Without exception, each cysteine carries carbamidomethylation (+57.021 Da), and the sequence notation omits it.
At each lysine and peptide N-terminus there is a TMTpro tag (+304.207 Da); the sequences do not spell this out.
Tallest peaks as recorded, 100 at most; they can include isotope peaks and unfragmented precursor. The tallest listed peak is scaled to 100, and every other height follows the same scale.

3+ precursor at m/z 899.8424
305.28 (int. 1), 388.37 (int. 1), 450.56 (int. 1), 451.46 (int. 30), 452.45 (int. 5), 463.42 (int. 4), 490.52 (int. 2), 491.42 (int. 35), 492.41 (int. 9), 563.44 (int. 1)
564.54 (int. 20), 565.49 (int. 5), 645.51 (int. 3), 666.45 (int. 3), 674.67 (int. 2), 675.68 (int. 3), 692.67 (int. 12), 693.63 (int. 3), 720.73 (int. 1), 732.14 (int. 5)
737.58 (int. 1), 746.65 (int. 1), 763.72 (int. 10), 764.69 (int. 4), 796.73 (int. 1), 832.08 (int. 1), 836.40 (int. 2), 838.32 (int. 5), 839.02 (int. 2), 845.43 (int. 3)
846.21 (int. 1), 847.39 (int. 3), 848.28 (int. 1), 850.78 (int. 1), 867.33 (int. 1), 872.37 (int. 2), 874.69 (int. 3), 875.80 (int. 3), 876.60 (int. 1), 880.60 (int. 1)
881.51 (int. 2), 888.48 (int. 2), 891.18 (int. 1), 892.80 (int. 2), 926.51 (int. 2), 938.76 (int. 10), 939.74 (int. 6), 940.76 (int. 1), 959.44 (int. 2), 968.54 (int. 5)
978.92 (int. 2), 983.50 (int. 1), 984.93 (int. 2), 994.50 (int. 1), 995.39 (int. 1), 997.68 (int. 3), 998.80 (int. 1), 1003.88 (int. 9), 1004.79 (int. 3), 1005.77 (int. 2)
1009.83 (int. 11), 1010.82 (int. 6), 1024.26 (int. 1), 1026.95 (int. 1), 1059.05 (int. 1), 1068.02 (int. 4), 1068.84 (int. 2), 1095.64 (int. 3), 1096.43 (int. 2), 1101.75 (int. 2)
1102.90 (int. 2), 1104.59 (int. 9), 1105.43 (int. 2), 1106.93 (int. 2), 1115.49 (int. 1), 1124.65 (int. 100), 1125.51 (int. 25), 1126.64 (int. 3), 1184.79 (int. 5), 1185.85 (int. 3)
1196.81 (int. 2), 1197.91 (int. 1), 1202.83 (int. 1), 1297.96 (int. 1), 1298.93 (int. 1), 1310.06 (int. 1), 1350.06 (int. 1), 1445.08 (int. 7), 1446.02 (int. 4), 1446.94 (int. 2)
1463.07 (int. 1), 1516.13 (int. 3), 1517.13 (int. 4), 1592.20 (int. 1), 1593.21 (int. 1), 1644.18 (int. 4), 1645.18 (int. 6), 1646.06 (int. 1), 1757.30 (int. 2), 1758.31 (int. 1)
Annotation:
- y1, 451.46
- y1 M+1, 452.45
- a1, 463.42
- b1, 491.42
- b1 M+1, 492.41
- y2, 564.54
- y2 M+1, 565.49
- b3, 645.51
- y3, 692.67
- y3 M+1, 693.63
- b11^2+, 732.14
- y4, 763.72
- y4 M+1, 764.69
- b13-H2O^2+, 838.32
- y12^2+, 845.43
- y5-H2O, 874.69
- y5, 892.80
- b6, 938.76
- b6 M+1, 939.74
- y15^2+, 978.92
- b16^2+, 1003.88
- b7, 1009.83
- b7 M+1, 1010.82
- y18^2+, 1104.59
Plausible peptides:
1) WPGPPVAPDQLETLEAQLK | near certain
Monoisotopic mass: 2696.5034 Da
Mass error: +0.7 ppm
Share of listed intensity explained: 44%
Cleavages seen: 11 of 18
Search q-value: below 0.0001
From protein: Paladin (PALD1, Q9ULE6)
Protein positions: 564-582
Neutral mass: 2696.505 Da
Order not fixed by the main ion series: P2-G3, P5-V6, P8-L11, E12-L14

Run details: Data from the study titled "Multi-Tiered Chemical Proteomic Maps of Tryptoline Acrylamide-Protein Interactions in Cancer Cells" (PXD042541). Material from Homo sapiens was analysed. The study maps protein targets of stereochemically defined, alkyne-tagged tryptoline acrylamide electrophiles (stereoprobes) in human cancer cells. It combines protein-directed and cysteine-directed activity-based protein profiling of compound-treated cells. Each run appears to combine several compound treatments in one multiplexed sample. The sample: strain: Ramos; material: cells. Digestion was done with trypsin. Fragmented using CID. Fragment tolerance: 0.5 m/z.